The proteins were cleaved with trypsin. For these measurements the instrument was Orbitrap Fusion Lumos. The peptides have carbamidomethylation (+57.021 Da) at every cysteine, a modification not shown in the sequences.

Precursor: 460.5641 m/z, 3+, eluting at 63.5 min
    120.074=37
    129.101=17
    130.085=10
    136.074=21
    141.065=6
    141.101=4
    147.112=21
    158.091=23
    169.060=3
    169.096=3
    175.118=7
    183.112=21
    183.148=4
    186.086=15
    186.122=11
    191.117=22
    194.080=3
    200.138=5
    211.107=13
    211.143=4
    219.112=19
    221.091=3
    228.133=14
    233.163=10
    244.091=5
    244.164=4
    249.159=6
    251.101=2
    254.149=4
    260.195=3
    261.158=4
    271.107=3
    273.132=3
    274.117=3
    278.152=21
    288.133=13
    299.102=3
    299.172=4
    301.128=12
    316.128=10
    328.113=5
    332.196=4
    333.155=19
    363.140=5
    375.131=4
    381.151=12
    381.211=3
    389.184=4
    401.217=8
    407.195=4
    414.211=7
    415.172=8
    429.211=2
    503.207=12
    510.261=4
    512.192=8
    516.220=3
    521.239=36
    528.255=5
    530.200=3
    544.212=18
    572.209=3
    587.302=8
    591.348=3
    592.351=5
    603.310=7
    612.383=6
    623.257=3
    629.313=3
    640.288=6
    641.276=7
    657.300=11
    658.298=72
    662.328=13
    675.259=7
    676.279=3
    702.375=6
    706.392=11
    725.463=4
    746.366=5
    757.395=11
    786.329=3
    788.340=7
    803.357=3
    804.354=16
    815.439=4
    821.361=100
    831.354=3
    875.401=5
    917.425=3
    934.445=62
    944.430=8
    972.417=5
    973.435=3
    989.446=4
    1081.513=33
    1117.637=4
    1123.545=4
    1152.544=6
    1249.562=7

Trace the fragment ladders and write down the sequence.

From precursor m/z 460.5641 and charge 3+, the neutral mass comes to 1378.670 Da.

Series: y; read from: C-terminus; start: water plus a proton (19.018):
y1 147.112: +128.094 = K
y2 278.152: +131.040 = M
y3 407.195: +129.043 = E
y4 521.239: +114.044 = N
y5 658.298: +137.059 = H
y6 821.361: +163.063 = Y
y7 934.445: +113.084 = L/I
y8 1081.513: +147.068 = F
y9 1152.544: +71.031 = A
From the last y ion to the intact peptide (MH+): 227.13 = tentatively A + R, or L/I + N, or Q + V, order unknown

b ions in order from the N-terminus, measured from a proton (1.007):
b2 228.133: +227.126 = tentatively A + R, or L/I + N, or Q + V, order unknown
b3 299.172: +71.039 = A

From these steps alone: [227.126]AFLYHNEMK. Leu and Ile weigh the same, so both are written L.

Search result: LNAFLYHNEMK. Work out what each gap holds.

LN accounts for the 227.126 gap (calc. 227.127).
Its calculated mass is 1378.670 Da, and the precursor gives 1378.670.

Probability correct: 0.99
Ions assigned: 129.101 y1-H2O+, 130.085 y1-NH3+, 136.074 Imm-Y, 147.112 y1+, 158.091 internal NA-CO, 186.086 internal NA, 191.117 internal AF-CO, 200.138 a2+, 211.107 b2-NH3+, 219.112 internal AF, 228.133 b2+, 233.163 internal FL-CO, 244.091 internal NE, 261.158 internal FL, 273.132 internal YH-CO, 278.152 y2+, 299.172 b3+, 301.128 internal YH, 332.196 internal AFL, 333.155 internal NAF, 363.140 internal HNE-H2O, 375.131 internal NEM, 381.151 internal HNE, 389.184 y3-H2O+, 407.195 y3+, 414.211 internal LYH, 415.172 internal YHN, 429.211 b4-NH3+, 512.192 internal HNEM, 521.239 y4+, 528.255 internal LYHN, 544.212 internal YHNE, 640.288 y5-H2O+, 641.276 y5-NH3+, 658.298 y5+, 803.357 y6-H2O+, 821.361 y6+, 917.425 y7-NH3+, 934.445 y7+, 1081.513 y8+, 1152.544 y9+, 1249.562 y10-NH3+